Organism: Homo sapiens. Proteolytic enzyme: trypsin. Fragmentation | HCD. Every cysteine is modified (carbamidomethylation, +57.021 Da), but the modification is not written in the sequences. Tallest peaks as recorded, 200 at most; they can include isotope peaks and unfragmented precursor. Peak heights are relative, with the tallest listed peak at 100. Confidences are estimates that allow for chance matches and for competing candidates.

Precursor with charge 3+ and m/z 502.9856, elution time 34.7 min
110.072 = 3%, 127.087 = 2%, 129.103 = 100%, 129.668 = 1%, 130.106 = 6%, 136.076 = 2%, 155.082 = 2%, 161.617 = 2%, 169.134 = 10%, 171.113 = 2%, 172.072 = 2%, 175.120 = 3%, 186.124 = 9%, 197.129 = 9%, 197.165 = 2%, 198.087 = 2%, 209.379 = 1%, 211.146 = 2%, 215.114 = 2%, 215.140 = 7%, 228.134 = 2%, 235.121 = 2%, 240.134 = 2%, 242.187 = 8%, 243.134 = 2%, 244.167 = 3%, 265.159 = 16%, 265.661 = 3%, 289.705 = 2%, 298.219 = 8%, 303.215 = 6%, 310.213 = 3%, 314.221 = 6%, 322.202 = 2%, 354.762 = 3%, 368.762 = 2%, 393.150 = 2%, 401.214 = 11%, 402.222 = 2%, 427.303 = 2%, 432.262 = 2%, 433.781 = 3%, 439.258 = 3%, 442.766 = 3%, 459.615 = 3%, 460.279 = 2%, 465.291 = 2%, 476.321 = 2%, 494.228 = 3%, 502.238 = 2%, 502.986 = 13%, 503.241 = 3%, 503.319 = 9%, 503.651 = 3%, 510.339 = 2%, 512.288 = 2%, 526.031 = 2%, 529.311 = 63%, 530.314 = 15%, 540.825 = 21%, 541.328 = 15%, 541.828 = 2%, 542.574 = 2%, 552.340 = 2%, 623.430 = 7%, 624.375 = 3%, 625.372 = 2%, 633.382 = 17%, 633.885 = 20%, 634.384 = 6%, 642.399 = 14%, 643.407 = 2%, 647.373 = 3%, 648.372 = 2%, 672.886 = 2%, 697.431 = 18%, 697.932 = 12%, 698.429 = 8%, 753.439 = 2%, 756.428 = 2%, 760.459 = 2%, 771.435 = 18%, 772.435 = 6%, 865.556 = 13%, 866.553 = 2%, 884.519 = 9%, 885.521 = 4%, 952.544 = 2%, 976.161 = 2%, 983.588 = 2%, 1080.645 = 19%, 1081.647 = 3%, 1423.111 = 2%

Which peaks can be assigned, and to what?
303.22 y_2 +RK, 432.26 y_3 +E, 529.31 y_4 +P, 265.16 y_4^2, 642.40 y_5 +L, 771.44 y_6 +E, 884.52 y_7 +L, 442.77 y_7^2, 983.59 y_8 +V, 1080.65 y_9 +P, 540.83 y_9^2, 633.38 y_11^2 +GK, 697.43 y_12^2 +K, 465.29 y_12^3, 242.19 b_2 +IK, 427.30 b_4 +GK, 623.43 b_6 +PV, 368.76 b_7^2 +L, 865.56 b_8 +E, 129.10 y_1-H2O, 512.29 y_4-NH3, 624.38 y_5-H2O, 753.44 y_6-H2O, 502.99 prec^3, 169.13 PV-CO internal, 186.12 KG internal, 197.13 PV internal, 211.15 LP internal, 215.14 LE-CO internal, 243.13 LE internal, 310.21 PVL internal, 314.22 KGK internal, 439.26 PVLE internal, 552.34 PVLEL internal, 130.11 y_1-H2O M+1, 265.66 y_4^2 M+1, 503.32 prec^3 M+1, 503.65 prec^3 M+2, 530.31 y_4 M+1, 541.33 y_9^2 M+1, 541.83 y_9^2 M+2, 633.89 y_11^2 M+1, 634.38 y_11^2 M+2, 643.41 y_5 M+1, 697.93 y_12^2 M+1, 698.43 y_12^2 M+2, 772.44 y_6 M+1, 866.55 b_8 M+1, 885.52 y_7 M+1, 1081.65 y_9 M+1

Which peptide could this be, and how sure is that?
IKGKPVLELPERK - 99%